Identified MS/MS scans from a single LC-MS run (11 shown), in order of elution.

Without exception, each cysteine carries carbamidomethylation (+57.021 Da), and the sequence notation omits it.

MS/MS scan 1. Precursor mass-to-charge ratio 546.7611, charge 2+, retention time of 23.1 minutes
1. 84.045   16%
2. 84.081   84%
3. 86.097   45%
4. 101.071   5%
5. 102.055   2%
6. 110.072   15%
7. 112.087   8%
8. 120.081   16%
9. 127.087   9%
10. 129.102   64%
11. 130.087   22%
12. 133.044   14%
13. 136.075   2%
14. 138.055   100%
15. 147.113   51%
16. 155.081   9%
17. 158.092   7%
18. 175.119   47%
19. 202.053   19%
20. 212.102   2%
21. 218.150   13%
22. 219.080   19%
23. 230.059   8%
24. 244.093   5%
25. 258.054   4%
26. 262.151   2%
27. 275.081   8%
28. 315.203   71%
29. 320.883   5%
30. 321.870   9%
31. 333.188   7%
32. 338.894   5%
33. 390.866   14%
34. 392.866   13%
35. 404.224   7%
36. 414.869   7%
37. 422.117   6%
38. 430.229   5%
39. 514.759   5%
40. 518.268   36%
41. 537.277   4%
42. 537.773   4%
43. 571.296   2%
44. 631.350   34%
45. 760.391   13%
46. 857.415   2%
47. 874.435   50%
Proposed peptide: AM(+15.99)NEINAASR, 99%
Elemental formula: C42H73N15O17S; Monoisotopic mass: 1091.5030 Da; Bond coverage: 8 of 9; Taxon: Arabidopsis thaliana
What each peak is: 175.119 y1, 262.151 y2, 333.188 y3, 404.224 y4, 518.268 y5, 631.350 y6, 760.391 y7, 874.435 y8, 219.080 b2, 158.092 y1-NH3, 857.415 y8-NH3, 155.081 b2-CH4SO, 514.759 precursor-CH4SO++, 84.045 immonium E-H2O, 86.097 immonium L/I, 102.055 immonium E, 112.087 immonium R-NH3

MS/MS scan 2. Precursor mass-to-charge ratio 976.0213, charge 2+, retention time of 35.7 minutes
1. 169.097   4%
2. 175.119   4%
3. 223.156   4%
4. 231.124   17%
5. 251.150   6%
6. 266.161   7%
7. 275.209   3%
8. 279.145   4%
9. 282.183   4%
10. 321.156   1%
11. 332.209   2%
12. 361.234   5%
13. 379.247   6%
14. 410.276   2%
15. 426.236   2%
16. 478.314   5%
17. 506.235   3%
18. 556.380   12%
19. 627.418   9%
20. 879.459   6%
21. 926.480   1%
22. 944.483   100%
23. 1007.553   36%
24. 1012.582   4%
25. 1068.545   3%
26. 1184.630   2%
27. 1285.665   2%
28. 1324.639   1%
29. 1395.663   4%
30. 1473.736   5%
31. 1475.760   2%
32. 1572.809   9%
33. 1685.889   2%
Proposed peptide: KHIVGMTGDGVNDAPALKK, 99%
Elemental formula: C84H143N25O26S; Monoisotopic mass: 1950.0357 Da; Bond coverage: 9 of 18
What each peak is: 275.209 y2, 556.380 y5, 627.418 y6, 1012.582 y10, 1184.630 y12, 1285.665 y13, 1473.736 y15, 1572.809 y16, 1685.889 y17, 266.161 b2, 379.247 b3, 478.314 b4, 1324.639 b13, 1395.663 b14, 361.234 b3-H2O, 282.183 internal PAL, 410.276 internal PALK

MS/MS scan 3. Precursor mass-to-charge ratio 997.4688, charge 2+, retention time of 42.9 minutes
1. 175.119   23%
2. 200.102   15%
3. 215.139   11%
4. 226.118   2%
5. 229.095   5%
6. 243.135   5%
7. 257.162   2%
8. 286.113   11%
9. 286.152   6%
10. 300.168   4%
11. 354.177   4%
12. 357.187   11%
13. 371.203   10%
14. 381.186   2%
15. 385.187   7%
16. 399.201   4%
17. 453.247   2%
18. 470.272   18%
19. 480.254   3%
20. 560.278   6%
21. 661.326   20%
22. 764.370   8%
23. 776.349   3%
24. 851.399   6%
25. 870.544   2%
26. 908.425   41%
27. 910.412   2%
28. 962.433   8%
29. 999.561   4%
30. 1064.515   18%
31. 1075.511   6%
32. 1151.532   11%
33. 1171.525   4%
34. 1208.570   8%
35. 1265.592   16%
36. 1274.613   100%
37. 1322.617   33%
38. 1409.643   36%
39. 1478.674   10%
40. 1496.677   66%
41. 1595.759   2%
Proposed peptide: LGGGGGVSSGGGSGVGSGSSNMLR, 99%
Elemental formula: C77H132N28O32S; Monoisotopic mass: 1992.9283 Da; Bond coverage: 11 of 23
What each peak is: 175.119 y1, 764.370 y7, 851.399 y8, 908.425 y9, 1064.515 y11, 1208.570 y13, 1265.592 y14, 1322.617 y15, 1409.643 y16, 1496.677 y17, 399.201 b6, 1478.674 y17-H2O, 381.186 b6-H2O, 480.254 b7-H2O, 371.203 a6

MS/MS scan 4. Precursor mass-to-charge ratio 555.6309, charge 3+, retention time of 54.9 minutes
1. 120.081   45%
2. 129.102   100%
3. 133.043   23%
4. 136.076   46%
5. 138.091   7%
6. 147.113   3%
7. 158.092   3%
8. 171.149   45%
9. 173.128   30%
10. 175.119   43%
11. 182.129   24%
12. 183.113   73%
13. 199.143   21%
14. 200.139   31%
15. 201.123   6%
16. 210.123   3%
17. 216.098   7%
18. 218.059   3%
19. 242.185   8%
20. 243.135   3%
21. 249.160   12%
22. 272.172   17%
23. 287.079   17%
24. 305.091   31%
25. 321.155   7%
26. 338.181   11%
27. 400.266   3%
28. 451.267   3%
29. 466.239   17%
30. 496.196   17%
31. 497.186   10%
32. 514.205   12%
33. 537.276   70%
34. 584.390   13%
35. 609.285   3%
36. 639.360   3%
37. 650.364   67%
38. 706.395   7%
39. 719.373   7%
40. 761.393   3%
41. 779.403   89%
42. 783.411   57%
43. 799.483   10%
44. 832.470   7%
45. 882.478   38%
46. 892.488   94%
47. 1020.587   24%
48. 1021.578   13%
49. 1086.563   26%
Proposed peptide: QVCGSLKLELAQYR, 99%
Elemental formula: C72H121N21O22S; Monoisotopic mass: 1663.8716 Da; Bond coverage: 10 of 13; Taxon: Arabidopsis thaliana
What each peak is: 175.119 y1, 338.181 y2, 466.239 y3, 537.276 y4, 650.364 y5, 779.403 y6, 892.488 y7, 1020.587 y8, 639.360 y11++, 719.373 y12++, 158.092 y1-NH3, 321.155 y2-NH3, 761.393 y6-H2O, 210.123 b2-H2O, 514.205 b5-H2O, 200.139 a2, 173.128 internal SL-CO, 183.113 internal SL-H2O, 201.123 internal SL, 218.059 internal CG, 242.185 internal LK, 243.135 internal LE, 287.079 internal CGS-H2O, 305.091 internal CGS, 133.043 immonium C(cam), 136.076 immonium Y

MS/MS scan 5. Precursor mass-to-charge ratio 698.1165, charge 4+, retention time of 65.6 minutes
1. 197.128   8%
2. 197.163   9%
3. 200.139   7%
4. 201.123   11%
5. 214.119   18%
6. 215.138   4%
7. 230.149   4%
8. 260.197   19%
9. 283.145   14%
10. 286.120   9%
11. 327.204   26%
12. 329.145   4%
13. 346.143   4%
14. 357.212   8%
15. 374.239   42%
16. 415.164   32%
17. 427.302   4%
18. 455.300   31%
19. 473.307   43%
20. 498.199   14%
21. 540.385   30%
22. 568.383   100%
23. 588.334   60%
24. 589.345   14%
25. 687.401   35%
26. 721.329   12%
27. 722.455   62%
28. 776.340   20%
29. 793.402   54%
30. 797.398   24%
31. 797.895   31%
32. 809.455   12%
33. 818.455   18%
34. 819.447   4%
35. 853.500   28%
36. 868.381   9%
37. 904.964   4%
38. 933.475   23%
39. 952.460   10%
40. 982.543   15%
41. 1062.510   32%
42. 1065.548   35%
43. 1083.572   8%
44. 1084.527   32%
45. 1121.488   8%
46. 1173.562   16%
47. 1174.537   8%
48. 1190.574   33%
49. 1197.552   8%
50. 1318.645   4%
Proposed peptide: KIAAALPGMETLSSTKQEDMVDVNLK, 99%
Elemental formula: C119H205N31O41S2; Monoisotopic mass: 2788.4351 Da; Bond coverage: 17 of 25
What each peak is: 260.197 y2, 374.239 y3, 473.307 y4, 588.334 y5, 687.401 y6, 818.455 y7, 933.475 y8, 1062.510 y9, 1190.574 y10, 1318.645 y11, 797.398 y14++, 455.300 b5, 568.383 b6, 722.455 b8, 853.500 b9, 982.543 b10, 1083.572 b11, 357.212 y3-NH3, 1173.562 y10-NH3, 427.302 a5, 540.385 a6, 197.128 internal TL-H2O, 201.123 internal LS, 214.119 internal VN, 215.138 internal TL, 230.149 internal TK, 286.120 internal PGM, 327.204 internal VNL, 329.145 internal DVN, 346.143 internal DMV, 415.164 internal PGME, 797.895 y14++ iso1

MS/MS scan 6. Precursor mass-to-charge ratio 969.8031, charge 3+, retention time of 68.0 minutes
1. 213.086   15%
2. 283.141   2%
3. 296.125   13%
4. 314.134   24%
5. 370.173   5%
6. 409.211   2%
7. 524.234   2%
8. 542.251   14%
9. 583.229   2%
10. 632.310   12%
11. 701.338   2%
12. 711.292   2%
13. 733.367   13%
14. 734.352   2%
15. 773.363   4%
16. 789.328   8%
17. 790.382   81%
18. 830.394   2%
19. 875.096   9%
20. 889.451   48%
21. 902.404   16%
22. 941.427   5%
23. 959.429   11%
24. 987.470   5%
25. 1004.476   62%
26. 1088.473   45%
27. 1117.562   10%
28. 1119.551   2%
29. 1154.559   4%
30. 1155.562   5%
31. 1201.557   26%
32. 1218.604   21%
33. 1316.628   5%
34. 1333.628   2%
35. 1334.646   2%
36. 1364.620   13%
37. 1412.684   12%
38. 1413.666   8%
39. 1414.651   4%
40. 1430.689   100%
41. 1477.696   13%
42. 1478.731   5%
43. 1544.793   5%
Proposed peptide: DALKSGEEEELYLPDTIDVGTSNQQR, 99%
Elemental formula: C122H195N33O49; Monoisotopic mass: 2906.3781 Da; Bond coverage: 15 of 25; Taxon: Arabidopsis thaliana
What each peak is: 632.310 y5, 733.367 y6, 790.382 y7, 889.451 y8, 1004.476 y9, 1117.562 y10, 1218.604 y11, 1333.628 y12, 1430.689 y13, 701.338 b7, 830.394 b8, 959.429 b9, 1088.473 b10, 1201.557 b11, 1364.620 b12, 1477.696 b13, 773.363 y7-NH3, 1316.628 y12-NH3, 1412.684 y13-H2O, 1413.666 y13-NH3, 941.427 b9-H2O, 213.086 internal PD, 296.125 internal PDT-H2O, 314.134 internal PDT

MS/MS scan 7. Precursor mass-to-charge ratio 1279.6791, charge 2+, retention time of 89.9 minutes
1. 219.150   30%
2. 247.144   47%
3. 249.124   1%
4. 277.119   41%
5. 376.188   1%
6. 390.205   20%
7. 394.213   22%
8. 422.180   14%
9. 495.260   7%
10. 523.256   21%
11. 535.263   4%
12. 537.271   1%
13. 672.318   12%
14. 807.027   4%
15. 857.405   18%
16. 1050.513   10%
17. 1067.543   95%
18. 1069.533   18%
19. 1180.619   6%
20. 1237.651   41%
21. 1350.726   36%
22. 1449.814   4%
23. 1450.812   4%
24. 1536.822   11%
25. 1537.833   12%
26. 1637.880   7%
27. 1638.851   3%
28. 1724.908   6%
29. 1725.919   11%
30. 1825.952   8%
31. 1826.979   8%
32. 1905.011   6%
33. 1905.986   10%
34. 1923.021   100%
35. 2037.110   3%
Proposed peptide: FVFELPTSTSVLGLPIGQHISCR, 99%
Elemental formula: C116H184N30O33S; Monoisotopic mass: 2557.3363 Da; Bond coverage: 17 of 22
What each peak is: 422.180 y3, 535.263 y4, 672.318 y5, 857.405 y7, 1067.543 y9, 1180.619 y10, 1237.651 y11, 1350.726 y12, 1449.814 y13, 1536.822 y14, 1637.880 y15, 1724.908 y16, 1825.952 y17, 1923.021 y18, 247.144 b2, 394.213 b3, 523.256 b4, 1050.513 y9-NH3, 1905.011 y18-H2O, 1905.986 y18-NH3, 219.150 a2, 495.260 a4, 249.124 internal FE-CO, 277.119 internal FE, 376.188 internal VFE, 390.205 internal FEL, 1450.812 y13 iso1, 1537.833 y14 iso1, 1725.919 y16 iso1

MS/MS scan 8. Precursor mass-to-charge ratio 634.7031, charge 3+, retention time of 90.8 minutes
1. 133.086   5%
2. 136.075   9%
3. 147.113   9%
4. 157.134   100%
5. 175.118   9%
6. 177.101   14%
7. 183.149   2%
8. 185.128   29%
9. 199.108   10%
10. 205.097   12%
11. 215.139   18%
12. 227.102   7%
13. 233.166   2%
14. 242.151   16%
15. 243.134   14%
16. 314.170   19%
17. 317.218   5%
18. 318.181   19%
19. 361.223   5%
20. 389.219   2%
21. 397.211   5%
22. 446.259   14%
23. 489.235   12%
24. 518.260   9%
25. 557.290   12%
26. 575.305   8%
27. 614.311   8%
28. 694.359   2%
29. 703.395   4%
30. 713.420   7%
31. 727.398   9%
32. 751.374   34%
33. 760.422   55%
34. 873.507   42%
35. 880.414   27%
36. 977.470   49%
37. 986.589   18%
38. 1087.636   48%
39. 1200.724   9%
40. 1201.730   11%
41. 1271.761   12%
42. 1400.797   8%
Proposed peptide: AIGFIEAITLIGKEEGIK, 99%
Elemental formula: C88H148N20O26; Monoisotopic mass: 1901.0874 Da; Bond coverage: 15 of 17
What each peak is: 147.113 y1, 317.218 y3, 446.259 y4, 575.305 y5, 703.395 y6, 760.422 y7, 873.507 y8, 986.589 y9, 1087.636 y10, 1200.724 y11, 1271.761 y12, 1400.797 y13, 185.128 b2, 242.151 b3, 389.219 b4, 557.290 y5-H2O, 157.134 a2, 361.223 a4, 177.101 internal GF-CO, 205.097 internal GF, 215.139 internal IT, 243.134 internal IE, 314.170 internal IEA, 318.181 internal IGF, 1201.730 y11 iso1

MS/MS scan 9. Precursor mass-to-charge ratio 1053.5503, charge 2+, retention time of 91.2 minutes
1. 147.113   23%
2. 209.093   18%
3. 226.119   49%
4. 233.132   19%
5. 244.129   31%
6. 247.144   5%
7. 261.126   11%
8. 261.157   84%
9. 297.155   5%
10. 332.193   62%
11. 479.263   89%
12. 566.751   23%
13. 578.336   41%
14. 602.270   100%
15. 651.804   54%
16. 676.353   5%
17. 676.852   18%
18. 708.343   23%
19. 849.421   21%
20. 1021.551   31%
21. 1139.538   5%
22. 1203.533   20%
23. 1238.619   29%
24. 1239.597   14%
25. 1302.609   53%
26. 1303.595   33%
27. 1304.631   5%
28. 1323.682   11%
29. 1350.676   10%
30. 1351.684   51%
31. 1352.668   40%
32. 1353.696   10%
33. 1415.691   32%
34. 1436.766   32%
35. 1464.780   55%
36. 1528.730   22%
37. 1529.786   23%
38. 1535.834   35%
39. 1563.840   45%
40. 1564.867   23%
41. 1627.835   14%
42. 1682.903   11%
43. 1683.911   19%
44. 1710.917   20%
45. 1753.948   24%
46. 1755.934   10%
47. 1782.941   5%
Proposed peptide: M(+15.99)LNEDELRDAVLLVFANK, 99%
Elemental formula: C92H152N24O30S; Monoisotopic mass: 2105.0827 Da; Bond coverage: 10 of 17
What each peak is: 147.113 y1, 261.157 y2, 332.193 y3, 479.263 y4, 578.336 y5, 261.126 b2, 566.751 b9++, 1203.533 b10, 602.270 b10++, 1302.609 b11, 651.804 b11++, 1415.691 b12, 708.343 b12++, 1627.835 b14, 244.129 y2-NH3, 1139.538 b10-CH4SO, 1351.684 b12-CH4SO, 1464.780 b13-CH4SO, 1563.840 b14-CH4SO, 1710.917 b15-CH4SO, 233.132 a2, 1021.551 precursor-CH4SO++, 247.144 internal VF

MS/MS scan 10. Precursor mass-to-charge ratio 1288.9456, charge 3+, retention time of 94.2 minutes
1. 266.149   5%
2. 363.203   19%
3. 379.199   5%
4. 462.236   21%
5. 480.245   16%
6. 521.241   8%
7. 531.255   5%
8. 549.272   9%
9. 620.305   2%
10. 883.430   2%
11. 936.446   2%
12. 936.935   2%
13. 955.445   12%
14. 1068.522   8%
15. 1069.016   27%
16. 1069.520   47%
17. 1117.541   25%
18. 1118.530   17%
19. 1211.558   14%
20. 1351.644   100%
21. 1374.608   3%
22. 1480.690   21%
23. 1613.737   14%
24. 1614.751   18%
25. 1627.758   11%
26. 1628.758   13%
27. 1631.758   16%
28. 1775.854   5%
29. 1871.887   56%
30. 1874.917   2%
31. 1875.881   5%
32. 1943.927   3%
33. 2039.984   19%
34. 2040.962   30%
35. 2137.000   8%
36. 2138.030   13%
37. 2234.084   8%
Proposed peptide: (-17.03)-QPIGTSAQSDKDYKEPPPAPFFEPGELSSWSFWR, 90%
Elemental formula: C180H250N42O54; Monoisotopic mass: 3863.8108 Da; Bond coverage: 13 of 33; Taxon: Arabidopsis thaliana
What each peak is: 955.445 y7, 1068.522 y8, 1351.644 y11, 1480.690 y12, 1627.758 y13, 1871.887 y15, 936.446 y15++, 2039.984 y17, 2137.000 y18, 1069.016 y18++, 2234.084 y19, 1117.541 y19++, 379.199 b4, 480.245 b5, 1211.558 b12, 1374.608 b13, 1631.758 b15, 462.236 b5-H2O, 549.272 b6-H2O, 620.305 b7-H2O, 1613.737 b15-H2O, 1614.751 b15-NH3, 266.149 internal PPA, 363.203 internal PPPA, 521.241 internal PFFE, 1069.520 y18++ iso1, 1628.758 y13 iso1

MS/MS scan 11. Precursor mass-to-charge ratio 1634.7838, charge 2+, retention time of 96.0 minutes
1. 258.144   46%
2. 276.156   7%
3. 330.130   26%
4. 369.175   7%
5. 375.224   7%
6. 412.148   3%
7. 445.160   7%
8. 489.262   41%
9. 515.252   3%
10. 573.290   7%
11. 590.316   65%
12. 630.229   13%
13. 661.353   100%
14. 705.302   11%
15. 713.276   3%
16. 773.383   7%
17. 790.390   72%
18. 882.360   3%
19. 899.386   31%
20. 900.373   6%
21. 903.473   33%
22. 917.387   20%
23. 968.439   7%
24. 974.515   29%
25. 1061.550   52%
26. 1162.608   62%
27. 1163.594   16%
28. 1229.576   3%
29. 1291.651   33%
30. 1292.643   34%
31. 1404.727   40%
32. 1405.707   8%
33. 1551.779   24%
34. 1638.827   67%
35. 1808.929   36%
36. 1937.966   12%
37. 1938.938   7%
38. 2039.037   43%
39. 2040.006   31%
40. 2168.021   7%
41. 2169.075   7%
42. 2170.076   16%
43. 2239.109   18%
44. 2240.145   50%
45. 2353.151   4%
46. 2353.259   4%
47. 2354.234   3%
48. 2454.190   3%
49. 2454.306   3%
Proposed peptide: SVAEEDGQTLAETEGLSFLETSALEATNVEK, 99%
Elemental formula: C138H222N34O57; Monoisotopic mass: 3267.5518 Da; Bond coverage: 21 of 30; Taxon: Arabidopsis thaliana
What each peak is: 276.156 y2, 375.224 y3, 489.262 y4, 590.316 y5, 661.353 y6, 790.390 y7, 903.473 y8, 974.515 y9, 1061.550 y10, 1162.608 y11, 1291.651 y12, 1404.727 y13, 1551.779 y14, 1638.827 y15, 1808.929 y17, 1937.966 y18, 2039.037 y19, 2168.021 y20, 2239.109 y21, 258.144 b3, 917.387 b9, 573.290 y5-NH3, 369.175 b4-H2O, 899.386 b9-H2O, 900.373 b9-NH3, 330.130 internal AEE, 445.160 internal AEED

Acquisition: Organism(s): Arabidopsis thaliana. Liquid-grown seedling roots treated with NAA; DTSSP crosslinking, microsome solubilisation in CHAPS, anti-GFP magnetic bead co-IP; short SDS-PAGE, in-gel trypsin digestion; C18 nanoLC 60 min gradient, Q Exactive HF, top-12 HCD. Proteolysis was carried out with trypsin.